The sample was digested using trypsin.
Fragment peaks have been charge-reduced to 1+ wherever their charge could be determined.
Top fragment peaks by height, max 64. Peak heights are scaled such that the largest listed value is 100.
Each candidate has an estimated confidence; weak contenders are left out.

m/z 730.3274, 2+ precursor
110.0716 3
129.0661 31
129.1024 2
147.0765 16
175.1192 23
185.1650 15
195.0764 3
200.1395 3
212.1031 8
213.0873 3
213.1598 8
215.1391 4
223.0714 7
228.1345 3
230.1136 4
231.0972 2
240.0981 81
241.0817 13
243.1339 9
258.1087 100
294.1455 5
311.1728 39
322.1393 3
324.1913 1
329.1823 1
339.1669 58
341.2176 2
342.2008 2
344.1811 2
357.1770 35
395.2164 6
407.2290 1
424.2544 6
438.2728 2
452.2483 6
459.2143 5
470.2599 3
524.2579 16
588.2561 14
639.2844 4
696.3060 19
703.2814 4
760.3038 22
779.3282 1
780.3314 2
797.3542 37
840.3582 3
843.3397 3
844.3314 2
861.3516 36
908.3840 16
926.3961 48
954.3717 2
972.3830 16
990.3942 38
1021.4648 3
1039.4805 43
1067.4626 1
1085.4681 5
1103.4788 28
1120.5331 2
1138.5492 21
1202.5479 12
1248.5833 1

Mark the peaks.
175.1192 (y1) | 459.2143 (y3) | 588.2561 (y4) | 703.2814 (y5) | 760.3038 (y6) | 861.3516 (y7) | 990.3942 (y8) | 1103.4788 (y9) | 1202.5479 (y10) | 258.1087 (b2) | 357.1770 (b3) | 470.2599 (b4) | 395.2164 (y3-CH4SO) | 524.2579 (y4-CH4SO) | 639.2844 (y5-CH4SO) | 696.3060 (y6-CH4SO) | 797.3542 (y7-CH4SO) | 843.3397 (y7-H2O) | 844.3314 (y7-NH3) | 926.3961 (y8-CH4SO) | 972.3830 (y8-H2O) | 1039.4805 (y9-CH4SO) | 1085.4681 (y9-H2O) | 1138.5492 (y10-CH4SO) | 240.0981 (b2-H2O) | 241.0817 (b2-NH3) | 339.1669 (b3-H2O) | 452.2483 (b4-H2O) | 230.1136 (a2) | 329.1823 (a3) | 185.1650 (int(VI-CO)) | 200.1395 (int(QV-CO)) | 213.0873 (int(ET-H2O)) | 213.1598 (int(VI)) | 215.1391 (int(IE-CO)) | 228.1345 (int(QV)) | 231.0972 (int(ET)) | 243.1339 (int(IE)) | 324.1913 (int(VIE-H2O)) | 341.2176 (int(QVI)) | 342.2008 (int(VIE)) | 344.1811 (int(IET)) | 110.0716 (Imm-H)

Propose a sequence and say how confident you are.
EQVIETGDEM[+15.9949]HR (almost certain)

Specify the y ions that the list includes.
y1, y3, y4, y5, y6, y7, y8, y9 and y10.

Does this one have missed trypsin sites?
No missed sites.

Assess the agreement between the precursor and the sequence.
The theoretical m/z is 730.3277, which gives an error of -0.5 ppm.

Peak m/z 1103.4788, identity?
That peak, m/z 1103.4788, is y9: the last 9 residues (IETGDEMHR), charge 1+.